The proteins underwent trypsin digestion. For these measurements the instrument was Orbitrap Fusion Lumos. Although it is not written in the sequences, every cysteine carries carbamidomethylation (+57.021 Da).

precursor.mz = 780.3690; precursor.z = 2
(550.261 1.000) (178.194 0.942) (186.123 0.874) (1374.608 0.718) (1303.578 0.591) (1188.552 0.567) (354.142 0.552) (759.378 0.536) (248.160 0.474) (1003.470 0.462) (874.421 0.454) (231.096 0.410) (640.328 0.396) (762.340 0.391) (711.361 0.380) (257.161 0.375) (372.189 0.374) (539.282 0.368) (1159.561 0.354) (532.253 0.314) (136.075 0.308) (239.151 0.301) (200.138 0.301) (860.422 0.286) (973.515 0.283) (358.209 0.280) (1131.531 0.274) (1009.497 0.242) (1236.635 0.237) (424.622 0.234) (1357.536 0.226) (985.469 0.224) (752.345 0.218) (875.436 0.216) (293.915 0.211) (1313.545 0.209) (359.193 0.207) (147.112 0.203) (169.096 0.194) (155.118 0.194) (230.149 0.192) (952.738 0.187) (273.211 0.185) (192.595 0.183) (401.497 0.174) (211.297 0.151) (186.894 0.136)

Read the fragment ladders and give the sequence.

The uncharged mass of the precursor at m/z 780.3690 (2+) is 1558.723 Da.

From the C-terminus, the y series, with water plus one proton (19.018) as its origin:
y1 147.112: +128.094 = K
y2 248.160: +101.048 = T
y4 539.282: +291.122 = a gap (could be Q + Y, in either order)
y5 640.328: +101.046 = T
y6 711.361: +71.033 = A
y7 874.421: +163.060 = Y
y8 1003.470: +129.049 = E
y ion 1131.531: +128.061 = a gap (could be Q, or A + G, in either order)
y ion 1188.552: +57.021 = G
y ion 1303.578: +115.026 = D
y ion 1374.608: +71.030 = A
Whole peptide (MH+) minus the last y ion: 185.12 = a gap (could be G + K, in either order)

Start at 1.007 (a proton) and follow the b series from the N-terminus:
b2 186.123: +185.116 = a gap (could be G + K, in either order)
b3 257.161: +71.038 = A
b4 372.189: +115.028 = D

The steps fix <gap 185.116>ADG<gap 128.061>EYAT<gap 291.122>TK, where a mass stands for residues that they leave open.

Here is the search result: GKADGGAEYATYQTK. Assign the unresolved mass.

GK accounts for the 185.116 gap (calc. 185.116).
GA accounts for the 128.061 gap (calc. 128.059).
YQ accounts for the 291.122 gap (calc. 291.122).
Peptide mass: 1558.726 Da (calculated).

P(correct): 99%
Fragment matches: Y immonium 136.075, y1+ 147.112, b2-NH3+ 169.096, b2+ 186.123, int. KA 200.138, y2-H2O+ 230.149, b3-H2O+ 239.151, y2+ 248.160, b3+ 257.161, y3-H2O+ 358.209, y3-NH3+ 359.193, b4+ 372.189, y4+ 539.282, y5+ 640.328, y6+ 711.361, y7+ 874.421, y8-H2O+ 985.469, y8+ 1003.470, y10+ 1131.531, y11+ 1188.552, y12+ 1303.578, y13+ 1374.608